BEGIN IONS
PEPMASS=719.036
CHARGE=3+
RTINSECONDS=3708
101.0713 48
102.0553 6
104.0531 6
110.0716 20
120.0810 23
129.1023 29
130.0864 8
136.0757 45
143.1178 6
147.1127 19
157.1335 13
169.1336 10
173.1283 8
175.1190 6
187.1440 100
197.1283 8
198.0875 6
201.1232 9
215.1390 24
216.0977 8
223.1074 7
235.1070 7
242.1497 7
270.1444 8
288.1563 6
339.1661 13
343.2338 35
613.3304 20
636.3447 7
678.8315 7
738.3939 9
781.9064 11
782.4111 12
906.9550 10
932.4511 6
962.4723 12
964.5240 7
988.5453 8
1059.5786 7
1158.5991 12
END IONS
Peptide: TLQSYSGFIGHLQNHEPVK
Probability: 0.90
Alternatives: none close
Mods: none | Chemical formula: C97H147N27O29 | Backbone bonds with an ion: 8 of 18 | Species: Drosophila melanogaster | Order not shown by the fragments: T1-L2, Q3-Y5, G7-F8, G10-H11, L12-E16, P17-V18
Labelled peaks:
* 147.11 = y1
* 343.23 = y3
* 964.52 = y8
* 1158.60 = y10
* 636.34 = y11++
* 738.39 = y13++
* 781.91 = y14++
* 215.14 = b2
* 129.10 = y1-H2O
* 130.09 = y1-NH3
* 962.47 = y17-NH3++
* 197.13 = b2-H2O
* 187.14 = a2
* 198.09 = int(QS-H2O)
* 216.10 = int(QS)
* 242.15 = int(LQ)
* 101.07 = immonium Q
* 102.06 = immonium E
* 110.07 = immonium H
* 120.08 = immonium F
* 136.08 = immonium Y
* 782.41 = y14++ 13C

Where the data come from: Sample: Drosophila melanogaster. Digested with trypsin. The instrument in this experiment was Q Exactive; ions were fragmented by HCD.